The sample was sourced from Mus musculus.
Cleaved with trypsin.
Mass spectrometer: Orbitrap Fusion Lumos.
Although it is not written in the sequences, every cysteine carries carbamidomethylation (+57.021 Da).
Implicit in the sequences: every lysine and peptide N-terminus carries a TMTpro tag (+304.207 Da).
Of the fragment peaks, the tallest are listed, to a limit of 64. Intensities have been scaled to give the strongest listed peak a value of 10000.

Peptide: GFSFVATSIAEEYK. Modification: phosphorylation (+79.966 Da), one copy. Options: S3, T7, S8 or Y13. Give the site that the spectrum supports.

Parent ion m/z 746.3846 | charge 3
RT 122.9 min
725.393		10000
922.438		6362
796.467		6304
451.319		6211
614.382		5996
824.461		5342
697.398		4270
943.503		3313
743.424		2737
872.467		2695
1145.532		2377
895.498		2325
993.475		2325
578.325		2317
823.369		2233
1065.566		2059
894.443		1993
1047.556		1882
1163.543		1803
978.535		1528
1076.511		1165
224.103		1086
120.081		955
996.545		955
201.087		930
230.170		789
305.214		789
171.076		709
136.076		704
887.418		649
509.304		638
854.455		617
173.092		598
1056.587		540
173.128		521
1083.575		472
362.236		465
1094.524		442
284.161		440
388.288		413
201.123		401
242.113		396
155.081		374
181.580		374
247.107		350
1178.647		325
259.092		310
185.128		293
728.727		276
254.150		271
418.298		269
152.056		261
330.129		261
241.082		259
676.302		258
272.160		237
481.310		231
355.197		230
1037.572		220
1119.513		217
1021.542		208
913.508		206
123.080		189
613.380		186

It is S3, and not T7, that fits b4+ at 823.369, b5+ at 922.438 and b6+ at 993.475. When tested against b4+ at 823.369, b5+ at 922.438 and b6+ at 993.475, the placement at S3 holds and the placement at S8 does not. For y2+ at 614.382, b5+ at 922.438 and y5+ at 943.503, S3 gives a match and placement on Y13 gives none. Localized to S3: GFS[Phospho]FVATSIAEEYK.

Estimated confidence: 99%
Fragment ions:
- y1+, 451.319
- y2+, 614.382
- y3+, 743.424
- y4+, 872.467
- y5+, 943.503
- y6+, 1056.587
- b1+, 362.236
- b2+, 509.304
- b3+, 676.302
- b4+, 823.369
- b5+, 922.438
- b6+, 993.475
- b7+, 1094.524
- y4-H2O+, 854.455
- b3-H3PO4+, 578.325
- b4-H3PO4+, 725.393
- b5-H3PO4+, 824.461
- b6-H3PO4+, 895.498
- b7-H3PO4+, 996.545
- b7-H2O+, 1076.511
- b8-H3PO4+, 1083.575
- b8-H2O+, 1163.543
- a2+, 481.310
- a5+, 894.443
- internal AT-H2O, 155.081
- internal AT, 173.092
- internal SI-CO, 173.128
- internal IA, 185.128
- internal AE, 201.087
- internal SI, 201.123
- internal EE-H2O, 241.082
- internal VAT-H2O, 254.150
- internal EE, 259.092
- internal VAT, 272.160
- internal AEE, 330.129
- imm. F, 120.081
- imm. Y, 136.076
- cleaved tag, 305.214